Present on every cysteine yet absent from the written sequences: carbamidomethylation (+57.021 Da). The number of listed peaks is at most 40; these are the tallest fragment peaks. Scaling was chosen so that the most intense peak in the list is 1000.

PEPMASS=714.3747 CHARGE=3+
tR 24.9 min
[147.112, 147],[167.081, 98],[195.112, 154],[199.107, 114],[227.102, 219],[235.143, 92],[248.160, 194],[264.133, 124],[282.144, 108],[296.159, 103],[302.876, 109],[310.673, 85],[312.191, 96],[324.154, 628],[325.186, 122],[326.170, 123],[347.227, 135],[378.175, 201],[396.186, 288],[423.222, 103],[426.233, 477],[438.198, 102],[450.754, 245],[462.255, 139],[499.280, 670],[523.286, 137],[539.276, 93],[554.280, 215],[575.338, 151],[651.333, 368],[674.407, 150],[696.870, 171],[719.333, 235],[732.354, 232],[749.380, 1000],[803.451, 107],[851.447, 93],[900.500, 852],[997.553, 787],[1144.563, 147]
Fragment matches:
| m/z | ion |
|---|---|
| 147.112 | y1+ +K |
| 248.160 | y2+ +T |
| 347.227 | y3+ +V |
| 462.255 | y4+ +D |
| 575.338 | y5+ +L |
| 674.407 | y6+ +V |
| 803.451 | y7+ +E |
| 900.500 | y8+ +P |
| 450.754 | y8++ |
| 997.553 | y9+ +P |
| 499.280 | y9++ |
| 696.870 | y13++ |
| 199.107 | b2+ +TP |
| 312.191 | b3+ +L |
| 426.233 | b4+ +N |
| 523.286 | b5+ +P |
| 749.380 | b7+ +PE |
| 1144.563 | b11+ |
| 732.354 | b7-NH3+ |
| 195.112 | int PP |
| 227.102 | int PE |
| 264.133 | int PPS-H2O |
| 282.144 | int PPS |
| 324.154 | int PPE |
| 325.186 | int PLN |
| 326.170 | int PEV |
| 396.186 | int PPSN |
| 423.222 | int PPEV |
| 438.198 | int NPPE |
| 554.280 | int PEVLD |
| 651.333 | int PPEVLD |
ID: TPLNPPEPPSNPPEVLDVTK
ID confidence: very high
Close rivals: none
PTMs: none | Calculated monoisotopic mass: 2140.1052 Da | Error: -1.4 ppm | Explained intensity: 88% | Bonds covered: 14 of 19 | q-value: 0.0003 | Protein match: Titin (Ttn, A2ASS6) | Protein positions: 32113-32132 | Taxon: Mus musculus | Stretches of unproven order: T1-P2, P6-E7, P8-N11

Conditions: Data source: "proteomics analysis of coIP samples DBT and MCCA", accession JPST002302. The sample derives from Mus musculus. Experimental condition: genotype: wild type; treatment: anti-DBT antibody pull-down. The digest was prepared with trypsin. How were the spectra acquired? On Q Exactive, using HCD.